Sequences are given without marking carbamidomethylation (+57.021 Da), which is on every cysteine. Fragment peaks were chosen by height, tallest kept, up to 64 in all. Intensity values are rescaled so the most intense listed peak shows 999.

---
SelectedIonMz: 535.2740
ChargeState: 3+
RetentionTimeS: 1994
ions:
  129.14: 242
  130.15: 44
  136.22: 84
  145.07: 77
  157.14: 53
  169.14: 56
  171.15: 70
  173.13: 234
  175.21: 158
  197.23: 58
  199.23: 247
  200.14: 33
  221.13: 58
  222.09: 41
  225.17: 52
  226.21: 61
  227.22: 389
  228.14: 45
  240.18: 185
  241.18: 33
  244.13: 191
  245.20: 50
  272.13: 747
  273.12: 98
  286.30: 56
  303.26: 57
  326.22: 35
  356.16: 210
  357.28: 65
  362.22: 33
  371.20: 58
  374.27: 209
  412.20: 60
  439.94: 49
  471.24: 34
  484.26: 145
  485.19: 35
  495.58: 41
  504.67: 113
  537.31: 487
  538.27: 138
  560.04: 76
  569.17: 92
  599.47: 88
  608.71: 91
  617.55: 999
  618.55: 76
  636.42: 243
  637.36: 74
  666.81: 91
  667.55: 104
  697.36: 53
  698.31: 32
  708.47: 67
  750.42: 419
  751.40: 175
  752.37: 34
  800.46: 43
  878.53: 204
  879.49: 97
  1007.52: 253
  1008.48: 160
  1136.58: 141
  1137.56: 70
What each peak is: 175.21 [y1 +R] | 303.26 [y2 +Q] | 374.27 [y3 +A] | 537.31 [y4 +Y] | 636.42 [y5 +V] | 750.42 [y6 +N] | 878.53 [y7 +K] | 439.94 [y7^2] | 1007.52 [y8 +E] | 504.67 [y8^2] | 1136.58 [y9 +E] | 569.17 [y9^2] | 617.55 [y10^2 +P] | 666.81 [y11^2 +V] | 173.13 [b2 +DG] | 272.13 [b3 +V] | 371.20 [b4 +V] | 157.14 [y1-H2O] | 356.16 [y3-H2O] | 145.07 [a2] | 244.13 [a3] | 136.22 [Imm-Y] | 538.27 [y4 isotope] | 637.36 [y5 isotope] | 751.40 [y6 isotope] | 879.49 [y7 isotope] | 1008.48 [y8 isotope] | 1137.56 [y9 isotope]
Rank 1: DGVVPEEKNVYAQR (confidence 0.99)
Modified residues: none; Molecular formula: C69H110N20O24; Calculated mass: 1602.8002 Da; Mass error: -0.0 ppm; Bond coverage: 12 of 13; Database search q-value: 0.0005

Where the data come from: Material from Flavobacterium sp. 316 was analysed. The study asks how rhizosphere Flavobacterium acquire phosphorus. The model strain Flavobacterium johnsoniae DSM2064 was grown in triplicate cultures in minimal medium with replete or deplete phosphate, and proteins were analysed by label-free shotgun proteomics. Sample details: strain: DSM2064 (UW101); treatment: phosphate replete; dose: 1.4 mM KH2PO4; medium: Minimal A medium with glucose. The protease used was trypsin. Recorded on Orbitrap Fusion ETD. MS2 resolution: low (0.5 m/z tolerance).